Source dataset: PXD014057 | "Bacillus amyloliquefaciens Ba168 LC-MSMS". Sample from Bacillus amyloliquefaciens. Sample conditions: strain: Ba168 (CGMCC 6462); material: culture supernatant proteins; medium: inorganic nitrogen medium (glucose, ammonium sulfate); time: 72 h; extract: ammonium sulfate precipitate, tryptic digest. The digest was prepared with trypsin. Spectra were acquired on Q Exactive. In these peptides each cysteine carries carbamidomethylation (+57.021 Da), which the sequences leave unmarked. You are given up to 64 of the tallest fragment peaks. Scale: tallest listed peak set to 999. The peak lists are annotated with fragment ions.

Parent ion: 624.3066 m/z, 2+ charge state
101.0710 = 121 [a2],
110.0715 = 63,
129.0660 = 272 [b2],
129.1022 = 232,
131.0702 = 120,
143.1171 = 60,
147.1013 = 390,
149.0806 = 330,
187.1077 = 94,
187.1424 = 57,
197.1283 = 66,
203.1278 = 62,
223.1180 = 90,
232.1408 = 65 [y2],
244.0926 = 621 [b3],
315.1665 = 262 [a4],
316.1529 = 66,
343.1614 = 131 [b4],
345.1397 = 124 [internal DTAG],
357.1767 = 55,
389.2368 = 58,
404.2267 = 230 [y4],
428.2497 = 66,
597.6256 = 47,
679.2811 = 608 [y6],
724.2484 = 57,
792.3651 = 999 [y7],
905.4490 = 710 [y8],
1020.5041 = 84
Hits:
1. GADVLICDTAGR (prob. 0.99)
Mods: only the fixed ones
Elemental formula: C50H86N16O19S
Theoretical neutral mass: 1246.5976 Da
Error: +0.8 ppm
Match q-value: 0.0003
Species: Bacillus amyloliquefaciens
Precursor neutral mass: 1246.599 Da